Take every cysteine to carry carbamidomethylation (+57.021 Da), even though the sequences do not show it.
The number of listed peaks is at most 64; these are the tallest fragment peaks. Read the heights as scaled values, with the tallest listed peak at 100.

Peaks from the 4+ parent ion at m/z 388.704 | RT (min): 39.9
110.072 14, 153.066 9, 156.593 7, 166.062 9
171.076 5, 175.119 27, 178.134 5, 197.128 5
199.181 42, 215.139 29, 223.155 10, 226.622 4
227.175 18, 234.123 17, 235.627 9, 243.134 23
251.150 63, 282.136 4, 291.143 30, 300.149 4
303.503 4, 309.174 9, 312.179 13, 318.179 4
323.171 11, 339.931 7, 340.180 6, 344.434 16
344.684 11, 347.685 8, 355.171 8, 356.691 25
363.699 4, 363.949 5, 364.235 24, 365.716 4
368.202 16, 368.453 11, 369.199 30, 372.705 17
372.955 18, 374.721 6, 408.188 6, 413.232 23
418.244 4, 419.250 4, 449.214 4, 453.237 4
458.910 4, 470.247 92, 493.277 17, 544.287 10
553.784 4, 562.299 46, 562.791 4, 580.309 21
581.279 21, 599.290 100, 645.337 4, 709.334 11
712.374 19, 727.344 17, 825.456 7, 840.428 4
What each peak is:
110.072 imm. H
156.593 y2 2+
175.119 y1
199.181 int(LL-CO)
215.139 int(LE-CO)
223.155 a2
226.622 y4-H2O 2+
227.175 int(LL)
235.627 y4 2+
243.134 int(LE)
251.150 b2
291.143 y5-H2O 2+
300.149 y5 2+
312.179 y2
347.685 y6-H2O 2+
355.171 b6-H2O 2+
356.691 y6 2+
364.235 b3
369.199 y3
372.705 p-CH4SO 4+
372.955 p-CH4SO 4+ 13C
413.232 y7 2+
470.247 y4
493.277 b4
562.299 b5-H2O
580.309 b5
581.279 y5-H2O
599.290 y5
709.334 b6-H2O
712.374 y6
727.344 b6
825.456 y7
840.428 b7
Hits:
  LHLESM(ox)LLETGHR | 99%
Mods: oxidation on M6
Share of listed intensity explained: 79%
Bond coverage: 11 of 12
Source protein: Cyclin-dependent kinase 2-interacting protein (CINP, Q9BW66)
Protein's organism: Homo sapiens
Precursor neutral mass: 1550.787 Da

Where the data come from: Species sampled: Homo sapiens. Digestion protease: trypsin. Fragmentation by HCD.